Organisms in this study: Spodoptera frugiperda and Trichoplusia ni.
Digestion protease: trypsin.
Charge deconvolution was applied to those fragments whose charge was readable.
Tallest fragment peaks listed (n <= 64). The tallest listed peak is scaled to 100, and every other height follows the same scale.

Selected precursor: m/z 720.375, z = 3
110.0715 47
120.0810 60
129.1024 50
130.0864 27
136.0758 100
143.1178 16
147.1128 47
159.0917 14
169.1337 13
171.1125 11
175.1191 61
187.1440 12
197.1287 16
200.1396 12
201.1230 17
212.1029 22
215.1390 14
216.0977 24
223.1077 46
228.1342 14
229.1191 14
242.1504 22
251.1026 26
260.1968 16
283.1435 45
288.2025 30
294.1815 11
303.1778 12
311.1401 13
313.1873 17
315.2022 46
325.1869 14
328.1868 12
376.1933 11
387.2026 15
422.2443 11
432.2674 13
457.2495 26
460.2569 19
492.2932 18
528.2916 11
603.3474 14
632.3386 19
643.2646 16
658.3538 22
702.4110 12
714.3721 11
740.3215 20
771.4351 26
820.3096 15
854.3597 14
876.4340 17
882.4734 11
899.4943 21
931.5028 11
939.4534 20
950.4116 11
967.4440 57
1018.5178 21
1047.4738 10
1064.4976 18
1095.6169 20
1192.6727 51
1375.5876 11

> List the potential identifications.
NPM[+15.9949]FHPNLPPVQITNQPAK, probability 0.99

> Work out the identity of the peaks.
y1 147.1128, y3 315.2022, y6 658.3538, y7 771.4351, y8 899.4943, y10 1095.6169, y11 1192.6727, b2 212.1029, b5 643.2646, b6 740.3215, b7 854.3597, b8 967.4440, b9 1064.4976, y1-H2O 129.1024, y1-NH3 130.0864, y2-H2O 200.1396, y2-NH3 201.1230, y8-NH3 882.4734, b8-NH3 950.4116, b9-NH3 1047.4738, a8 939.4534, precursor-H2O+++ 714.3721, int PPV 294.1815, int PNL 325.1869, Imm-H 110.0715, Imm-F 120.0810

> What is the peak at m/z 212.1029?
That peak, m/z 212.1029, is b2: the first 2 residues (NP), charge 1+.

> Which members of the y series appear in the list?
y1, y3, y6, y7, y8, y10 and y11.

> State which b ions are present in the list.
b2, b5, b6, b7, b8 and b9.